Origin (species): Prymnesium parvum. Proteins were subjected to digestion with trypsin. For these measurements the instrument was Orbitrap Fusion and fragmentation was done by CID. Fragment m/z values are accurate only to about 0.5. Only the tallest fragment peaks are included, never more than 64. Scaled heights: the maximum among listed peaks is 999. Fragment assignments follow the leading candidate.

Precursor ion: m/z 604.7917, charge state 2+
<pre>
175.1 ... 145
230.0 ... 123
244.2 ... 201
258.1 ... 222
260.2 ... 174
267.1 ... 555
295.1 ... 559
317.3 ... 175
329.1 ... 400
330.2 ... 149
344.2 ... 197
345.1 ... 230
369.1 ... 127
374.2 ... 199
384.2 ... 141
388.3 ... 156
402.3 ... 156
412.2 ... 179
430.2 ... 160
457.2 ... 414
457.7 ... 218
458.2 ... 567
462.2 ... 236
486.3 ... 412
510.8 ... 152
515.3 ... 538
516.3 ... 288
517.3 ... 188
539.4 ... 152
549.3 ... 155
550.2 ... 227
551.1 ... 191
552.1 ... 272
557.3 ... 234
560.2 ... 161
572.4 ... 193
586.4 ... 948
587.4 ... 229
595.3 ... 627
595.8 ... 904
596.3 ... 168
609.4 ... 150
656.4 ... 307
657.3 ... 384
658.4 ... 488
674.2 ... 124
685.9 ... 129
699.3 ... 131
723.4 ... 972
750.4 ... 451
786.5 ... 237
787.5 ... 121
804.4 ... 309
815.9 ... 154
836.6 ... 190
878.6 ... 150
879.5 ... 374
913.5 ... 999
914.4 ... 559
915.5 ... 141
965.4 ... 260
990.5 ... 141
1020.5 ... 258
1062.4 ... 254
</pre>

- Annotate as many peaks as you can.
  b3-H2O 258.1 | y6++ 295.1 | y3 317.3 | y4-H2O 412.2 | y4 430.2 | y10++ 510.8 | parent-H2O++ 595.8 | y8-H2O 786.5 | y8-H2O iso1 787.5 | y8 804.4 | y10 1020.5 | b11 1062.4

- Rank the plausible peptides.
    GMSESESALVAK (high)

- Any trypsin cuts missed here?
  None were missed.

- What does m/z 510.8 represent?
  m/z 510.8 represents y10++, namely the last 10 residues (SESESALVAK), charge 2+.